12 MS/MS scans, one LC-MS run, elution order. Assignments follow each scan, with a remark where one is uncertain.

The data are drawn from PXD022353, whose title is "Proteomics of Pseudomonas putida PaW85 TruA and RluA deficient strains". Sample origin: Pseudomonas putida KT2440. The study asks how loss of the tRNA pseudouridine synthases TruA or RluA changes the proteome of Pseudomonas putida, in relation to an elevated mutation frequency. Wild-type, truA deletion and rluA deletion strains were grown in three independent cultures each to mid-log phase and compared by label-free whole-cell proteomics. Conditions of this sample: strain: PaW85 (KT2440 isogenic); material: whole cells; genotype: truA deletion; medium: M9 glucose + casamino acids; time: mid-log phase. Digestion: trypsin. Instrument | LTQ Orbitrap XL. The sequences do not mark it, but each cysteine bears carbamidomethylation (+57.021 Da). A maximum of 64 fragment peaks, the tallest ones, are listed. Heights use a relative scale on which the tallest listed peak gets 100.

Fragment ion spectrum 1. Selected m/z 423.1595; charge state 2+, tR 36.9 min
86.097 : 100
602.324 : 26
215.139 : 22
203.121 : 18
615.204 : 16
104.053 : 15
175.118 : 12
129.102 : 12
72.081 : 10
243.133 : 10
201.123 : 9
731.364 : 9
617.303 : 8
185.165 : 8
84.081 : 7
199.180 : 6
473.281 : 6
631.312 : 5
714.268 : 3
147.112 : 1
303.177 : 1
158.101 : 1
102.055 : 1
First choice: no confident match

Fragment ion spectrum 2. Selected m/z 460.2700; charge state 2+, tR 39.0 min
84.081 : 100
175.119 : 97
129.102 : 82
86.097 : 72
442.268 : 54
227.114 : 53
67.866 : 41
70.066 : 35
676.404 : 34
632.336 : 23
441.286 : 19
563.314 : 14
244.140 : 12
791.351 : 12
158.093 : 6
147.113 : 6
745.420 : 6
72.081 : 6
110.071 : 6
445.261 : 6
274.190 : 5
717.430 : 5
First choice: SRITSSIR
Confidence in the match: 90%
Identified fragments: 175.119 (y(1)) | 86.097 (immonium L/I) | 227.114 (b(2)-17) | 676.404 (y(6)) | 632.336 (b(6)) | 563.314 (y(5)) | 244.140 (b(2)) | 158.093 (y(1)-17) | 745.420 (b(7)) | 717.430 (a(7))

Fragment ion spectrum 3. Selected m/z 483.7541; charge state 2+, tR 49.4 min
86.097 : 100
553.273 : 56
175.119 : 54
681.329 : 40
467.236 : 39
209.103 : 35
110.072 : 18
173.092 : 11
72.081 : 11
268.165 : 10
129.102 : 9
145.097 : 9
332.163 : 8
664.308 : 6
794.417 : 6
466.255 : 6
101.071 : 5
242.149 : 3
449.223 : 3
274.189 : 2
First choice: ATIQGAYSR
Confidence in the match: 85%
Identified fragments: 86.097 (immonium L/I) | 553.273 (y(5)) | 175.119 (y(1)) | 681.329 (y(6)) | 173.092 (b(2)) | 268.165 (b(3)-18) | 145.097 (a(2)) | 332.163 (y(6)-18^2) | 664.308 (y(6)-17) | 794.417 (y(7)) | 101.071 (immonium Q) | 242.149 (IQ internal)

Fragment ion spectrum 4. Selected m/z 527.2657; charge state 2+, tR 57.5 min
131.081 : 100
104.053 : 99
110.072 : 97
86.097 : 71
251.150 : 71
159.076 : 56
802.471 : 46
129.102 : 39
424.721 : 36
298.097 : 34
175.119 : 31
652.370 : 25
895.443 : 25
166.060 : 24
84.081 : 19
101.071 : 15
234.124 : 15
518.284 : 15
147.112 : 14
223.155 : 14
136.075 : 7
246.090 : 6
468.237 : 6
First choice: SADQALYSAK
Confidence in the match: 75%
Identified fragments: 131.081 (a(2)) | 86.097 (immonium L/I) | 159.076 (b(2)) | 129.102 (y(1)-18) | 652.370 (y(6)) | 895.443 (y(8)) | 84.081 (immonium K-17) | 101.071 (immonium Q) | 147.112 (y(1)) | 136.075 (immonium Y) | 468.237 (y(4))

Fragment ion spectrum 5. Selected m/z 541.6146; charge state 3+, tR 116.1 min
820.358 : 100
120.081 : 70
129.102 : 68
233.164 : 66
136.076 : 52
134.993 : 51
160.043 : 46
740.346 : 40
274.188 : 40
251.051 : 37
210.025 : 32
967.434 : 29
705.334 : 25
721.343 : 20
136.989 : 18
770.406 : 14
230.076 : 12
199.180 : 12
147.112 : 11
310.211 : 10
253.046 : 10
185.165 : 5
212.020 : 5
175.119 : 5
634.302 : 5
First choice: KQVIGDEISDDYIK
Confidence in the match: 85%
Identified fragments: 120.081 (b(2)-18^2) | 129.102 (y(1)-18) | 136.076 (immonium Y) | 740.346 (y(6)) | 770.406 (b(7)) | 147.112 (y(1)) | 634.302 (y(11)^2)

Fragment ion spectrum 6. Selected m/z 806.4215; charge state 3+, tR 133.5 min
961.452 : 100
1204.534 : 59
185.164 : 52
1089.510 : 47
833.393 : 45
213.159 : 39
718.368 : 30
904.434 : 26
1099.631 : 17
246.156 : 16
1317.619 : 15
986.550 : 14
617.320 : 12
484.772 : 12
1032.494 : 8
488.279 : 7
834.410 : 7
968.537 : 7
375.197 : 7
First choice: no confident match

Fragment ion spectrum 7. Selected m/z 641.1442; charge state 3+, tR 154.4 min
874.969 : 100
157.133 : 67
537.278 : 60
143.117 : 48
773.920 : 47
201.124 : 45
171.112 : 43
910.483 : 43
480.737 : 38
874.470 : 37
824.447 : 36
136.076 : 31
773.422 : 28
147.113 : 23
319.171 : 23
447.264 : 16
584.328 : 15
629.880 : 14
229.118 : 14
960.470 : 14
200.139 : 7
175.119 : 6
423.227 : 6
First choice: not identified

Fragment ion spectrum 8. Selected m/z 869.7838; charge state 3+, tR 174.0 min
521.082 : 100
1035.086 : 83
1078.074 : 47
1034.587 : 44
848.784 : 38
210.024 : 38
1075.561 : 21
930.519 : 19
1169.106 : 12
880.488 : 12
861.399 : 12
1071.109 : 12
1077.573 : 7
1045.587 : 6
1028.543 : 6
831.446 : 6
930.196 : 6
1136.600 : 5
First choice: unidentified

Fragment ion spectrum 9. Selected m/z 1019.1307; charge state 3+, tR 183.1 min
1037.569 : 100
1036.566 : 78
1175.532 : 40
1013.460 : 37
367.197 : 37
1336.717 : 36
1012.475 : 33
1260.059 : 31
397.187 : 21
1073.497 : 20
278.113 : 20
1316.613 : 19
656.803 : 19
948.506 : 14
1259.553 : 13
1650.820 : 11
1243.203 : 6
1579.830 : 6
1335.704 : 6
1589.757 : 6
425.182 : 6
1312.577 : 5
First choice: GYGFINEEGKSDDLFAHYSAIQMDGYK
Confidence in the match: 90%
Identified fragments: 1175.532 (y(10)) | 1013.460 (prec-17^3) | 367.197 (y(3)) | 1012.475 (y(9)) | 1260.059 (y(22)^2 M+1) | 397.187 (a(4)) | 1073.497 (y(19)^2) | 278.113 (b(3)) | 656.803 (y(11)^2) | 1259.553 (y(22)^2) | 425.182 (b(4))

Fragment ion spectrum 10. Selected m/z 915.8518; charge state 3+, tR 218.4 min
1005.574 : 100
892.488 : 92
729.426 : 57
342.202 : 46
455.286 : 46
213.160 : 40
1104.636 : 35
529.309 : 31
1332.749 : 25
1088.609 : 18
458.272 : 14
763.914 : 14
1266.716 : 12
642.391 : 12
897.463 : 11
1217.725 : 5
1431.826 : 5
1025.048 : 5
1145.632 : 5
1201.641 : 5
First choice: VIELIKNDM(ox)GGKVDLVIYSLASPVR
Confidence in the match: 90%
Identified fragments: 1005.574 (y(9)) | 892.488 (y(8)) | 729.426 (y(7)) | 342.202 (b(3)) | 455.286 (b(4)) | 213.160 (b(2)) | 1104.636 (y(10)) | 529.309 (y(5)) | 1332.749 (y(12)) | 458.272 (y(4)) | 642.391 (y(6)) | 1217.725 (y(11)) | 1431.826 (y(13))

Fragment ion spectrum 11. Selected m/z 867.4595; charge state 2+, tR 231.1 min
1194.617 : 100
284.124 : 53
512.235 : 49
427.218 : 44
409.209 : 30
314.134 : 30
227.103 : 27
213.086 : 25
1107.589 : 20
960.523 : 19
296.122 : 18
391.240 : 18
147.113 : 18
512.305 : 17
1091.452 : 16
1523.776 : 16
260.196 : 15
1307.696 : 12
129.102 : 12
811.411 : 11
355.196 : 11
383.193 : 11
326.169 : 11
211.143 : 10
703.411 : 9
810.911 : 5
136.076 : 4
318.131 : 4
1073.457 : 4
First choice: LPDTISFEQAAAVMLK
Confidence in the match: 99%
Identified fragments: 1194.617 (y(11)) | 427.218 (b(4)) | 409.209 (b(4)-18) | 314.134 (PDT internal) | 213.086 (PD internal) | 1107.589 (y(10)) | 960.523 (y(9)) | 296.122 (PDT-18 internal) | 391.240 (y(3)) | 147.113 (y(1)) | 1523.776 (y(14)) | 260.196 (y(2)) | 1307.696 (y(12)) | 129.102 (y(1)-18) | 326.169 (b(3)) | 211.143 (b(2)) | 703.411 (y(7)) | 810.911 (y(15)^2)

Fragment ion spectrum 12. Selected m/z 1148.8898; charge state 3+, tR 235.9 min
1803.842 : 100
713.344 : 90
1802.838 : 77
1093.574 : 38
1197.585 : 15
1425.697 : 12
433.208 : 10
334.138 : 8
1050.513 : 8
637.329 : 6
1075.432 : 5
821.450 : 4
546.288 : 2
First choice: no peptide assigned